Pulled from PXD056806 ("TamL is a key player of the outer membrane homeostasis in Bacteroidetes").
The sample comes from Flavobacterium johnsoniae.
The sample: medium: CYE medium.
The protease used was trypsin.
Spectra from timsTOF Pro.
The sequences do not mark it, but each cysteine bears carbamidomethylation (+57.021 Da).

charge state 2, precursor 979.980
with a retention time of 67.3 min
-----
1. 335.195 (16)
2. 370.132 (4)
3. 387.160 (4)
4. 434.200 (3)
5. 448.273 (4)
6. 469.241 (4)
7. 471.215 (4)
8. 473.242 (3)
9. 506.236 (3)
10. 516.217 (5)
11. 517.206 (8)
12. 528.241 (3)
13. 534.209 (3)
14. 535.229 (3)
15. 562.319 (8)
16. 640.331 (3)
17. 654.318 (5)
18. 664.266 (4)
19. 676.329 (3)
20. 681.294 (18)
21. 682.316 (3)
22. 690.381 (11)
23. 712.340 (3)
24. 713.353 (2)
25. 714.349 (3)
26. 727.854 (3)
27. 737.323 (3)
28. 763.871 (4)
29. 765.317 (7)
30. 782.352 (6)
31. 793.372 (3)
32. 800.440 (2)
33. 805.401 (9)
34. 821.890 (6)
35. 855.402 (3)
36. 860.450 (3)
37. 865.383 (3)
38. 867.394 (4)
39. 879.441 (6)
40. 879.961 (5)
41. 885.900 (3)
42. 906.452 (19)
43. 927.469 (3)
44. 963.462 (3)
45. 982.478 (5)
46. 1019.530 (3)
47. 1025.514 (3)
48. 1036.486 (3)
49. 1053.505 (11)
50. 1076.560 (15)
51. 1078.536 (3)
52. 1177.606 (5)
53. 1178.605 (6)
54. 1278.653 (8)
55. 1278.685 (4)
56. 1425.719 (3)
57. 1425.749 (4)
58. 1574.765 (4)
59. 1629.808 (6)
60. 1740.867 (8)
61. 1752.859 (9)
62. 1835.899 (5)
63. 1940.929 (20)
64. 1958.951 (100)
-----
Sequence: SNQGFFTTGLTDGANITSK (confident, 99%)
Mods: none; Monoisotopic mass: 1957.9381 Da; Intensity explained: 68%; Bonds covered: 14 of 18; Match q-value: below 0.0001; From protein: Membrane protein involved in aromatic hydrocarbon degradation (Fjoh_4941, A5FA29); Position in protein: 471-489; Order taken from the database: S1-N2, G13-A14, T17-K19
Peak assignments:
-----
1. 335.195 (16) "y3"
2. 370.132 (4) "b4-NH3"
3. 387.160 (4) "b4"
4. 434.200 (3) "n/a"
5. 448.273 (4) "y4"
6. 469.241 (4) "n/a"
7. 471.215 (4) "n/a"
8. 473.242 (3) "n/a"
9. 506.236 (3) "n/a"
10. 516.217 (5) "b5-H2O"
11. 517.206 (8) "b5-NH3"
12. 528.241 (3) "n/a"
13. 534.209 (3) "n/a"
14. 535.229 (3) "n/a"
15. 562.319 (8) "y5"
16. 640.331 (3) "n/a"
17. 654.318 (5) "n/a"
18. 664.266 (4) "b6-NH3"
19. 676.329 (3) "n/a"
20. 681.294 (18) "b6"
21. 682.316 (3) "n/a"
22. 690.381 (11) "y7"
23. 712.340 (3) "n/a"
24. 713.353 (2) "y14++"
25. 714.349 (3) "n/a"
26. 727.854 (3) "n/a"
27. 737.323 (3) "n/a"
28. 763.871 (4) "n/a"
29. 765.317 (7) "b7-NH3"
30. 782.352 (6) "b7"
31. 793.372 (3) "n/a"
32. 800.440 (2) "n/a"
33. 805.401 (9) "y8"
34. 821.890 (6) "n/a"
35. 855.402 (3) "n/a"
36. 860.450 (3) "n/a"
37. 865.383 (3) "b8-H2O"
38. 867.394 (4) "n/a"
39. 879.441 (6) "y17++"
40. 879.961 (5) "n/a"
41. 885.900 (3) "n/a"
42. 906.452 (19) "y9"
43. 927.469 (3) "y18-H2O++"
44. 963.462 (3) "n/a"
45. 982.478 (5) "n/a"
46. 1019.530 (3) "y10"
47. 1025.514 (3) "n/a"
48. 1036.486 (3) "b10-NH3"
49. 1053.505 (11) "b10"
50. 1076.560 (15) "y11"
51. 1078.536 (3) "n/a"
52. 1177.606 (5) "y12"
53. 1178.605 (6) "y12 13C"
54. 1278.653 (8) "y13"
55. 1278.685 (4) "n/a"
56. 1425.719 (3) "y14"
57. 1425.749 (4) "n/a"
58. 1574.765 (4) "n/a"
59. 1629.808 (6) "y16"
60. 1740.867 (8) "y17-NH3"
61. 1752.859 (9) "n/a"
62. 1835.899 (5) "n/a"
63. 1940.929 (20) "n/a"
64. 1958.951 (100) "precursor"
-----